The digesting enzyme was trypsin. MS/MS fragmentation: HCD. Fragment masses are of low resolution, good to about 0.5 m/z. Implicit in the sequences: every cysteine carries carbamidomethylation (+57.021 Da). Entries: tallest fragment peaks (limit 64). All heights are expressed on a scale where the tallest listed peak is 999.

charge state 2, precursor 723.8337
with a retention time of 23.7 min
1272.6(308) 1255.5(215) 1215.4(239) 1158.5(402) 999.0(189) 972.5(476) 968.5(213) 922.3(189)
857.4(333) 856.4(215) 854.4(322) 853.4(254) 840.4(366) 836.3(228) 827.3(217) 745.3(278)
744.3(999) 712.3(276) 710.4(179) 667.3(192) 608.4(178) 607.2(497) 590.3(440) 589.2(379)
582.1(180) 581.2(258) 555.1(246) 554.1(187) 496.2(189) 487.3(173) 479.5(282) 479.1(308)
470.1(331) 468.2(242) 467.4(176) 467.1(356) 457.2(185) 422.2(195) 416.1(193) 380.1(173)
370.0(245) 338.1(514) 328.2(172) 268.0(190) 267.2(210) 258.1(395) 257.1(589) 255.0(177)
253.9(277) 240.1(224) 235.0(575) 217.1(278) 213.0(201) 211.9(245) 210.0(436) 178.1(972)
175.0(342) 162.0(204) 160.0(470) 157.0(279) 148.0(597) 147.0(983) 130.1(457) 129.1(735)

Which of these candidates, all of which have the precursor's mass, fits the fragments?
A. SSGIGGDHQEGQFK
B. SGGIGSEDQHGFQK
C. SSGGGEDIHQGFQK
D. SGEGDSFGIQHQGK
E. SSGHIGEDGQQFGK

C; SSGGGEDIHQGFQK.

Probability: 99%
Fragment matches: 129.1 = y1-18; 147.0 = y1 or a2; 157.0 = b2-18; 175.0 = b2; 257.1 = y2-18; 328.2 = b5-18; 422.2 = y3; 457.2 = b6-18; 479.1 = y4; 589.2 = y5-18; 607.2 = y5; 608.4 = y5 M+1; 744.3 = y6; 745.3 = y6 M+1; 840.4 = b9; 857.4 = y7; 968.5 = b10; 972.5 = y8; 1158.5 = y10; 1215.4 = y11; 1255.5 = y12-17; 1272.6 = y12